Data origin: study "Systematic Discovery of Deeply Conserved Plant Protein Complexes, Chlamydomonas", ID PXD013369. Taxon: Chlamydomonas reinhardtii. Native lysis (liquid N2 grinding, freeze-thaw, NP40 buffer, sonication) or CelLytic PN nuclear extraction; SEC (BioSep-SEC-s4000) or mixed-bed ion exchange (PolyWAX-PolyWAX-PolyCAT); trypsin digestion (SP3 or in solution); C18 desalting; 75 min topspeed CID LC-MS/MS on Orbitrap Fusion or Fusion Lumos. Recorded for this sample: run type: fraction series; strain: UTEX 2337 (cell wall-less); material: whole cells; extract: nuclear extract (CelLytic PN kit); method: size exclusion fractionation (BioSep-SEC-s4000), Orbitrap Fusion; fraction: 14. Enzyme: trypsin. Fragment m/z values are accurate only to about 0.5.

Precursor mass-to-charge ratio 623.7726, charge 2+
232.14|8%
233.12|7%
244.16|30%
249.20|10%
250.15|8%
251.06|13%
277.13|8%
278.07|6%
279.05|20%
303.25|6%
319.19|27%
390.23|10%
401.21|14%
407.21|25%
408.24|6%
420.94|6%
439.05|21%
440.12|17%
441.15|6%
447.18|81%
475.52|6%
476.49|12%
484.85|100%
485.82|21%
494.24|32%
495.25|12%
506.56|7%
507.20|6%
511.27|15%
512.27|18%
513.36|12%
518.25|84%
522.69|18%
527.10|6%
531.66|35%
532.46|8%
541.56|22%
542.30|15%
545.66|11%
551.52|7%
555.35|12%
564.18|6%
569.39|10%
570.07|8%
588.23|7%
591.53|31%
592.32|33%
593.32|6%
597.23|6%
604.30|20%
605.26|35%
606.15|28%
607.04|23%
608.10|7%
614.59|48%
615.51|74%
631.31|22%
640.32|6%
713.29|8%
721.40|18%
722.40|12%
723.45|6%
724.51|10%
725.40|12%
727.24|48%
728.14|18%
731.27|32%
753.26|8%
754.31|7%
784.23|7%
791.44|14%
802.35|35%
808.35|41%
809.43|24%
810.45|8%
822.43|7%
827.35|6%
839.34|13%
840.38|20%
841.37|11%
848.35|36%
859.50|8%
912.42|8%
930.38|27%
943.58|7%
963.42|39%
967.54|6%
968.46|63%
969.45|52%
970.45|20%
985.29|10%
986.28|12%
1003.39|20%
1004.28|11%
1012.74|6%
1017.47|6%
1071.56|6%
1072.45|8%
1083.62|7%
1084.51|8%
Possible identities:
#1 YDC[Carbamidomethyl]SVQSYPK (very strong)
Calculated mass: 1245.5336 Da; Error: -2.4 ppm; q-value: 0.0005; Measured neutral mass: 1245.531 Da
Annotated peaks:
y2 244.16
a2 251.06
b2 279.05
y3-NH3 390.23
y3 407.21
y3 isotope 408.24
b3 439.05
y8++ 484.85
y4 494.24
y4 isotope 495.25
y9++ 542.30
a5 597.23
y5-H2O 604.30
precursor-H2O++ 614.59
y6 721.40
b6 753.26
y7 808.35
y7 isotope 809.43
b7-H2O 822.43
b7 840.38
b7 isotope 841.37
y8 968.46
b8-H2O 985.29
b8-NH3 986.28
b8 1003.39
b8 isotope 1004.28
a9 1072.45